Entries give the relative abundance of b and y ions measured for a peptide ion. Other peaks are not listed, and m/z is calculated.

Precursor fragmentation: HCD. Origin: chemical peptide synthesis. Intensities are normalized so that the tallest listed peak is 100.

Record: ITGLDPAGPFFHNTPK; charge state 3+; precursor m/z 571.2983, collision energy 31
(606.812,100) <y11 2+>
(1044.526,26) <y9>
(215.139,22) <b2>
(522.767,20) <y9 2+>
(987.505,20) <y8>
(244.166,18) <y2>
(1212.616,18) <y11>
(664.325,17) <y12 2+>
(749.378,10) <y14 2+>
(1115.563,10) <y10>
(558.285,9) <y10 2+>
(596.315,9) <y5>
(799.902,9) <y15 2+>
(494.256,8) <y8 2+>
(743.383,8) <y6>
(272.160,7) <b3>
(459.256,6) <y4>
(1116.572,6) <b11>
(345.213,4) <y3>
(500.271,3) <b5>
(597.324,3) <b6>
(890.452,3) <y7>
(147.113,1) <y1>
(720.867,1) <y13 2+>
(725.383,1) <b8>

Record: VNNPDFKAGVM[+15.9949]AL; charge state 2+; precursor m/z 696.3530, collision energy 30
(214.119,100) <b2>
(1064.544,88) <y10>
(328.162,47) <b3>
(532.776,34) <y10 2+>
(852.465,32) <y8>
(203.139,23) <y2>
(705.396,19) <y7>
(1178.587,19) <y11>
(350.174,18) <y3>
(967.492,18) <y9>
(589.797,15) <y11 2+>
(132.102,10) <y1>
(577.301,9) <y6>
(1042.532,7) <b10>
(815.405,4) <b7>
(886.442,4) <b8>
(943.463,4) <b9>
(425.214,3) <b4>
(1189.567,3) <b11>

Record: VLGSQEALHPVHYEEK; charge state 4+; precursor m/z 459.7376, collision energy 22
(541.930,100) <y14 3+>
(579.625,49) <y15 3+>
(676.336,43) <y11 2+>
(213.160,34) <b2>
(740.365,25) <y12 2+>
(611.814,23) <y10 2+>
(493.912,22) <y12 3+>
(451.224,20) <y7 2+>
(522.923,16) <y13 3+>
(812.392,11) <y14 2+>
(519.754,10) <y8 2+>
(576.296,10) <y9 2+>
(901.441,6) <y7>
(276.155,5) <y2>
(783.881,5) <y13 2+>
(568.261,4) <y4>
(147.113,3) <y1>
(804.389,1) <y6>

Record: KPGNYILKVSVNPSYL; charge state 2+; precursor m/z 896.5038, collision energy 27
(479.250,100) <y4>
(1313.758,61) <b12>
(830.956,51) <b15 2+>
(749.425,35) <b14 2+>
(786.451,30) <b7>
(295.165,22) <y2>
(1013.614,21) <b9>
(1199.715,19) <b11>
(593.293,18) <y5>
(673.367,16) <b6>
(226.155,14) <b2>
(657.382,14) <b12 2+>
(914.546,14) <b8>
(705.909,13) <b13 2+>
(1119.641,11) <y10>
(1006.557,10) <y9>
(832.456,9) <y15 2+>
(560.283,8) <b5>
(1100.646,8) <b10>
(382.197,6) <y3>
(600.361,4) <b11 2+>
(779.393,4) <y7>
(1663.905,4) <y15>
(397.219,3) <b4>
(507.311,3) <b9 2+>
(550.827,3) <b10 2+>
(1232.725,3) <y11>
(1566.853,3) <y14>
(1395.788,2) <y12>

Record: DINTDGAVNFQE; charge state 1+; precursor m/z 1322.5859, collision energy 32
(687.294,100) <b7>
(343.161,93) <b3>
(444.209,93) <b4>
(229.118,49) <b2>
(423.187,38) <y3>
(616.257,33) <b6>
(559.236,32) <b5>
(786.363,27) <b8>
(537.230,20) <y4>
(1047.474,20) <b10>
(636.299,9) <y5>
(900.406,6) <b9>
(148.060,5) <y1>

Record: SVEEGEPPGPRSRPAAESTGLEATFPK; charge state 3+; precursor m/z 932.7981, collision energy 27
(244.166,100) <y2>
(1277.114,86) <b25 2+>
(1203.580,36) <b24 2+>
(1117.538,21) <b22 2+>
(391.234,14) <y3>
(1153.056,14) <b23 2+>
(873.924,7) <b17 2+>
(996.474,7) <b20 2+>
(1083.569,7) <y21 2+>

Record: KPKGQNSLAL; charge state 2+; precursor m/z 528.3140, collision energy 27
(462.767,100) <b9 2+>
(203.139,54) <y2>
(427.248,49) <b8 2+>
(853.489,40) <b8>
(132.102,18) <y1>
(226.155,17) <b2>
(370.706,16) <b7 2+>
(924.526,14) <b9>
(740.405,12) <b7>
(830.473,7) <y8>
(927.526,7) <y9>
(653.373,6) <b6>
(539.330,5) <b5>
(354.250,4) <b3>
(316.223,3) <y3>
(464.267,1) <y9 2+>

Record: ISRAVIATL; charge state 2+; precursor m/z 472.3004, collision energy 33
(711.451,100) <b7>
(640.414,77) <b6>
(233.150,58) <y2>
(527.330,52) <b5>
(132.102,46) <y1>
(812.499,36) <b8>
(357.224,7) <b3>
(428.262,7) <b4>
(830.509,5) <y8>
(264.169,3) <b5 2+>
(406.753,3) <b8 2+>
(304.187,2) <y3>
(320.711,2) <b6 2+>
(743.477,2) <y7>
(201.123,1) <b2>

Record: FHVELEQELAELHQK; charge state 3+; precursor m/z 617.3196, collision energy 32
(725.394,100) <y6>
(285.135,76) <b2>
(755.372,45) <b6>
(838.478,42) <y7>
(626.330,41) <b5>
(412.230,39) <y3>
(654.357,38) <y5>
(1012.473,37) <b8>
(384.203,31) <b3>
(525.314,31) <y4>
(513.246,28) <b4>
(883.431,25) <b7>
(967.521,20) <y8>
(275.171,17) <y2>
(363.201,14) <y6 2+>
(378.190,12) <b6 2+>
(506.740,12) <b8 2+>
(442.219,11) <b7 2+>
(147.113,10) <y1>
(419.743,10) <y7 2+>
(783.412,9) <y13 2+>
(669.357,5) <y11 2+>
(733.878,4) <y12 2+>
(1095.579,4) <y9>
(1125.557,4) <b9>
(563.282,3) <b9 2+>
(1224.622,3) <y10>
(263.161,2) <y4 2+>
(327.682,2) <y5 2+>
(484.264,2) <y8 2+>
(548.293,2) <y9 2+>
(598.801,2) <b10 2+>
(612.815,2) <y10 2+>
(1196.595,2) <b10>
(1325.637,2) <b11>
(1438.721,2) <b12>
(851.942,1) <y14 2+>
(852.423,1) <b14 2+>
(1337.706,1) <y11>

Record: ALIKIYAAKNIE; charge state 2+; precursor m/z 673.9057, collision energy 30
(808.420,100) <y7>
(543.837,99) <b10 2+>
(185.128,78) <b2>
(539.392,78) <b5>
(600.379,69) <b11 2+>
(298.213,67) <b3>
(844.529,67) <b8>
(921.504,64) <y8>
(525.303,54) <y9 2+>
(1049.599,44) <y9>
(645.357,43) <y6>
(972.624,34) <b9>
(503.282,33) <y4>
(261.145,32) <y2>
(574.320,31) <y5>
(702.455,31) <b6>
(426.307,25) <b4>
(773.492,24) <b7>
(581.845,22) <y10 2+>
(486.816,17) <b9 2+>
(148.060,12) <y1>
(1162.683,12) <y10>
(375.187,11) <y3>
(1086.667,11) <b10>

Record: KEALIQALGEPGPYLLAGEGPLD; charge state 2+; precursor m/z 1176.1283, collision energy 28
(1053.594,100) <b10>
(401.203,57) <y4>
(1298.663,51) <y13>
(344.182,50) <y3>
(587.267,46) <y6>
(867.530,44) <b8>
(658.304,35) <y7>
(555.350,21) <b5>
(754.446,19) <b7>
(771.388,19) <y8>
(683.409,14) <b6>
(924.551,11) <b9>
(530.246,10) <y5>
(790.938,9) <b15 2+>
(1004.541,9) <b20 2+>
(442.266,8) <b4>
(847.480,8) <b16 2+>
(976.030,8) <b19 2+>
(884.472,7) <y9>
(1109.609,7) <b22 2+>
(882.998,6) <b17 2+>
(1207.668,5) <b12>
(734.396,4) <b14 2+>
(1053.068,4) <b21 2+>
(1144.589,4) <y11>
(1484.727,4) <y15>
(247.129,3) <y2>
(911.509,3) <b18 2+>
(1150.647,3) <b11>
(258.145,2) <b2>
(329.182,2) <b3>
(1201.610,2) <y12>
(1427.705,2) <y14>
(1467.784,2) <b14>

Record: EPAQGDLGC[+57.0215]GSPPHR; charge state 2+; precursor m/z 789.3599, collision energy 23
(506.283,100) <y4>
(724.839,48) <y14 2+>
(867.389,45) <y8>
(1152.521,43) <y11>
(676.312,40) <y13 2+>
(980.473,40) <y9>
(810.368,24) <y7>
(175.119,16) <y1>
(650.337,15) <y6>
(1072.436,15) <b11>
(598.247,13) <b6>
(426.198,9) <b4>
(640.794,9) <y12 2+>
(576.764,8) <y11 2+>

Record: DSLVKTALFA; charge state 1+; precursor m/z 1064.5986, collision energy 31
(316.150,100) <b3>
(415.219,57) <b4>
(644.361,50) <b6>
(715.398,48) <b7>
(828.483,35) <b8>
(650.387,33) <y6>
(543.314,18) <b5>
(975.551,14) <b9>
(203.066,7) <b2>
(237.123,4) <y2>
(749.456,4) <y7>